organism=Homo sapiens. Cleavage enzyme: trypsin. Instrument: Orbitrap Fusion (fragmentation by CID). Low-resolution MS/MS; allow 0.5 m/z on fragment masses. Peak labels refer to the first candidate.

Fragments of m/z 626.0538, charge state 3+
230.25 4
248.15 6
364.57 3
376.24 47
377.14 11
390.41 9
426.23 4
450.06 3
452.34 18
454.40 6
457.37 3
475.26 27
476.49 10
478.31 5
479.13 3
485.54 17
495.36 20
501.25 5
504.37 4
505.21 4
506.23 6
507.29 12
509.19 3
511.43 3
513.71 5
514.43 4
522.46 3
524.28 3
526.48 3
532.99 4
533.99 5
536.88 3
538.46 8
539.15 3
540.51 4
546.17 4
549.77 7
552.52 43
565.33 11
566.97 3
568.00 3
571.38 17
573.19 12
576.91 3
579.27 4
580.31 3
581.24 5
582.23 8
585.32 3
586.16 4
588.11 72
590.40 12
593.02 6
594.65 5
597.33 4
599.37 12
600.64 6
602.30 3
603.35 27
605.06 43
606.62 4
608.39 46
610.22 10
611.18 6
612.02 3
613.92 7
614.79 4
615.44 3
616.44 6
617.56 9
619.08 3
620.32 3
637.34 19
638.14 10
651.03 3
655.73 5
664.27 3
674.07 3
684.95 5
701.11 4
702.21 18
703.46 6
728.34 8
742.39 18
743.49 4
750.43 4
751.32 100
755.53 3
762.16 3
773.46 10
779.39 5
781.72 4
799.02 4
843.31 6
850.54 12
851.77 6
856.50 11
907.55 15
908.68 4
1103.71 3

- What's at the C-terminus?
  Lysine, i.e. K.

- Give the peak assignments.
  376.24 (y1 +K(+229.16)), 475.26 (y2 +V), 603.35 (y3 +Q), 773.46 (y5 +AV), 485.54 (y7^2 +PV), 779.39 (b5), 390.41 (b5^2), 850.54 (b6 +A), 907.55 (b7 +G), 552.52 (b9^2 +PV), 588.11 (b10^2 +A), 637.34 (b11^2 +V), 751.32 (b13^2 +QV), 585.32 (y3-18), 742.39 (b13-17^2 or b13-18^2), 377.14 (y1 M+1), 908.68 (b7 M+1)

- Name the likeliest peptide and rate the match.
  (+229.16)-GPPQK(+42.01)AGPVAVQVK(+229.16)
Chance of being right: 99%